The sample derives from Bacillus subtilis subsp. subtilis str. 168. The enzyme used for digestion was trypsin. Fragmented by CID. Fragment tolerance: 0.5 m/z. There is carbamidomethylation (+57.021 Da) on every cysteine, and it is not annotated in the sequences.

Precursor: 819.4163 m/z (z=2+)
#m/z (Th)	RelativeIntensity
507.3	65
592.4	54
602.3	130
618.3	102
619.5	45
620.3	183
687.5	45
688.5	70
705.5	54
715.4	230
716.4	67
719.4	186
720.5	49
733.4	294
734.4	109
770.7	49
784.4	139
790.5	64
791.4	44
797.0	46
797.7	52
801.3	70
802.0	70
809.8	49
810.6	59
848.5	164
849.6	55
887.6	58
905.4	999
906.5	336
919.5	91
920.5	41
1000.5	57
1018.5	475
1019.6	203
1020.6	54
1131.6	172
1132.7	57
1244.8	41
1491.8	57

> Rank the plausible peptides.
YTELLLGETNDELK [99%]

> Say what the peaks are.
b4+ (507.3), a5+ (592.4), b5-H2O+ (602.3), y5+ (618.3), y5+ isotope (619.5), b5+ (620.3), y12++ (687.5), a6+ (705.5), b6-H2O+ (715.4), y6+ (719.4), y6+ isotope (720.5), b6+ (733.4), b6+ isotope (734.4), b7+ (790.5), precursor-H2O++ (810.6), y7+ (848.5), y7+ isotope (849.6), y8-H2O+ (887.6), y8+ (905.4), y8+ isotope (906.5), b8+ (919.5), b8+ isotope (920.5), y9-H2O+ (1000.5), y9+ (1018.5), y9+ isotope (1019.6), y10+ (1131.6), y10+ isotope (1132.7), y11+ (1244.8), b13+ (1491.8)

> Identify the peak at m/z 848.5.
Identity of m/z 848.5: y7+ - the last 7 residues (ETNDELK), charge 1+.